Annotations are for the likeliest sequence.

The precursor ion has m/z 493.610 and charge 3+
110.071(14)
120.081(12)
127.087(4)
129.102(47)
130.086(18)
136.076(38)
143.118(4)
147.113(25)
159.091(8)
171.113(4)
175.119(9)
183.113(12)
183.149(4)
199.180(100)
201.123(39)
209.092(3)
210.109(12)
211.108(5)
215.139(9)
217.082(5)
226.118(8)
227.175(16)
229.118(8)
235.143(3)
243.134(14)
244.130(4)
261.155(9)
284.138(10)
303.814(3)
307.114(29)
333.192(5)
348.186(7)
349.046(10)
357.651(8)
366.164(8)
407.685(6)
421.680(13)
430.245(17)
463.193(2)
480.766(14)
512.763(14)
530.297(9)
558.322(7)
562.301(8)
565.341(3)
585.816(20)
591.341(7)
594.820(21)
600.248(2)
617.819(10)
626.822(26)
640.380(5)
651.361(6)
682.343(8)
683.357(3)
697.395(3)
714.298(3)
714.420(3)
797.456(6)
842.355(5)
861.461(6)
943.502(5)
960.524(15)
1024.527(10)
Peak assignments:
* 147.11 = y1 +K
* 261.16 = y2 +N
* 348.19 = y3 +S
* 558.32 = y5 +PL
* 714.42 = y6 +R
* 861.46 = y7 +M(+15.99)
* 1024.53 = y8 +Y
* 512.76 = y8²⁺
* 562.30 = y9²⁺ +V
* 626.82 = y10²⁺ +E
* 683.36 = y11²⁺ +I
* 227.18 = b2 +LI
* 129.10 = y1-H2O
* 130.09 = y1-NH3
* 244.13 = y2-NH3
* 697.40 = y6-NH3
* 797.46 = y7-CH4SO
* 960.52 = y8-CH4SO
* 480.77 = y8-CH4SO²⁺
* 530.30 = y9-CH4SO²⁺
* 594.82 = y10-CH4SO²⁺
* 617.82 = y10-H2O²⁺
* 651.36 = y11-CH4SO²⁺
* 199.18 = a2
* 136.08 = imm. Y
ID: LIEVYM(+15.99)RPLSNK [0.90]
Modifications: oxidation on M6; Chemical formula: C66H111N17O19S; Calculated monoisotopic mass: 1477.7963 Da; Explained intensity: 55%; Protein match: Alpha-N-acetylgalactosaminidase (NAGA, P17050); Residues whose order the peaks leave open: P8-L9

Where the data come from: Biological source: Homo sapiens. Recorded for this sample: material: urine; clinical group: healthy; extract: protein fraction (ultrafiltration retentate, digested); fraction: fraction 6; method: LC-MS/MS, Q Exactive. Fragmentation was done with HCD.